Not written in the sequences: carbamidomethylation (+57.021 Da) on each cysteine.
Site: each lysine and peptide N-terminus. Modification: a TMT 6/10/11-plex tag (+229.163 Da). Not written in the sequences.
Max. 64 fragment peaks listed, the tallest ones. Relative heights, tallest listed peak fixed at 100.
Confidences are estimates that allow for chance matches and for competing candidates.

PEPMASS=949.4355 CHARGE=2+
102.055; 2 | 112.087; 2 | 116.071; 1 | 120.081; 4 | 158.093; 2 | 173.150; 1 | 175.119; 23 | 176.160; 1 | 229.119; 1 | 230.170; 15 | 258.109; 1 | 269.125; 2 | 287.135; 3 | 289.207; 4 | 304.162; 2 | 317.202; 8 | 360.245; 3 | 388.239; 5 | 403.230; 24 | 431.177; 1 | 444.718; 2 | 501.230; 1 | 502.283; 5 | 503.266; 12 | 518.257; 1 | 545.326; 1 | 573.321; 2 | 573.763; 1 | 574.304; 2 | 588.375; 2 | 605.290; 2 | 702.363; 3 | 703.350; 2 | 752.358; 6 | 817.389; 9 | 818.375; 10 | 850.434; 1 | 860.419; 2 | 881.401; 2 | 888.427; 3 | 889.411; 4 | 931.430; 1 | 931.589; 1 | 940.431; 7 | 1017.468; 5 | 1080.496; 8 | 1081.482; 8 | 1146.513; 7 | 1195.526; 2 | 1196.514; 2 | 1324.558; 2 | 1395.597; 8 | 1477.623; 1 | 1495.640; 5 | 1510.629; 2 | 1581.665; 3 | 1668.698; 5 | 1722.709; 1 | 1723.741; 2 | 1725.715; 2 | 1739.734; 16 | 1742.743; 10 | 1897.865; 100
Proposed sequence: SAN(+0.98)AEDAQEFSDVER (prob. 0.99)
PTMs: deamidation on N3
Formula: C75[13C]4H121N20[15N]O33
Calculated mass: 1896.8540 Da
Error: +1.3 ppm
Share of listed intensity explained: 78%
Bond coverage: 14 of 14
From protein: Protein S100-A14 (S100A14, Q9HCY8)
Position in protein: 6-20
Organism: Homo sapiens
Residues the ladder does not order: none
Fragment ions:
102.055; 2 (imm(E)) | 112.087; 2 (imm(R-NH3)) | 116.071; 1 (unknown) | 120.081; 4 (imm(F)) | 158.093; 2 (y1-NH3) | 173.150; 1 (unknown) | 175.119; 23 (y1) | 176.160; 1 (unknown) | 229.119; 1 (int. VE) | 230.170; 15 (tag ion) | 258.109; 1 (int. QE) | 269.125; 2 (unknown) | 287.135; 3 (y2-NH3) | 289.207; 4 (a1) | 304.162; 2 (y2) | 317.202; 8 (b1) | 360.245; 3 (a2) | 388.239; 5 (b2) | 403.230; 24 (y3) | 431.177; 1 (int. SDVE) | 444.718; 2 (unknown) | 501.230; 1 (y4-NH3) | 502.283; 5 (unknown) | 503.266; 12 (b3) | 518.257; 1 (y4) | 545.326; 1 (unknown) | 573.321; 2 (unknown) | 573.763; 1 (unknown) | 574.304; 2 (b4) | 588.375; 2 (unknown) | 605.290; 2 (y5) | 702.363; 3 (unknown) | 703.350; 2 (b5) | 752.358; 6 (y6) | 817.389; 9 (unknown) | 818.375; 10 (b6) | 850.434; 1 (unknown) | 860.419; 2 (unknown) | 881.401; 2 (y7) | 888.427; 3 (unknown) | 889.411; 4 (b7) | 931.430; 1 (unknown) | 931.589; 1 (unknown) | 940.431; 7 (p-H2O++) | 1017.468; 5 (b8) | 1080.496; 8 (y9) | 1081.482; 8 (unknown) | 1146.513; 7 (b9) | 1195.526; 2 (y10) | 1196.514; 2 (unknown) | 1324.558; 2 (y11) | 1395.597; 8 (y12) | 1477.623; 1 (b12-H2O) | 1495.640; 5 (b12) | 1510.629; 2 (y13) | 1581.665; 3 (y14) | 1668.698; 5 (unknown) | 1722.709; 1 (unknown) | 1723.741; 2 (b14) | 1725.715; 2 (unknown) | 1739.734; 16 (unknown) | 1742.743; 10 (unknown) | 1897.865; 100 (p)

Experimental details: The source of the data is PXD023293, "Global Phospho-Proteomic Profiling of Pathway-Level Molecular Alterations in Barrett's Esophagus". Sample source (organism): Homo sapiens. The sample: material: esophageal biopsy; multiplexed: Barrett's esophagus, paired adjacent normal and non-Barrett's control biopsies. Digestion: trypsin. Acquired on Q Exactive HF-X. Fragment m/z values are singly charged equivalents where a charge could be assigned, and as recorded otherwise.